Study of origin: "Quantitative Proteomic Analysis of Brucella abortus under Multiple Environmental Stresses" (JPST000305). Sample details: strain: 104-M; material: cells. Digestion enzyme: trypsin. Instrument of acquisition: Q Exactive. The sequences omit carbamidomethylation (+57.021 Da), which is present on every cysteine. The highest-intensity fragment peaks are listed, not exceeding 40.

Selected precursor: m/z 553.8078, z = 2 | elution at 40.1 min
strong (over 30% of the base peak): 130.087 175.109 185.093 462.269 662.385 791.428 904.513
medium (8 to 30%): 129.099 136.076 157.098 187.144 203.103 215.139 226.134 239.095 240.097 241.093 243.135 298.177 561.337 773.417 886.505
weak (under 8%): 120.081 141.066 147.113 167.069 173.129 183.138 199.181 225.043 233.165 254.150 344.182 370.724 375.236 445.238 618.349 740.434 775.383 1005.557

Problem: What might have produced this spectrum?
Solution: TTLETVSSLR 99%

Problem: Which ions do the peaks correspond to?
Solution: 175.11 a2; 185.09 b2-H2O; 187.14 internal TL-CO; 203.10 b2; 215.14 internal TL; 243.14 internal LE; 298.18 b3-H2O; 344.18 internal TLE; 375.24 y3; 445.24 y4-NH3; 462.27 y4; 561.34 y5; 662.39 y6; 773.42 y7-H2O; 791.43 y7; 886.51 y8-H2O; 904.51 y8; 1005.56 y9

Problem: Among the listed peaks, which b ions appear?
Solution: b2.

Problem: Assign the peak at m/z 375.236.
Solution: The peak at m/z 375.236 is assigned to y3, which represents the last 3 residues (SLR), charge 1+.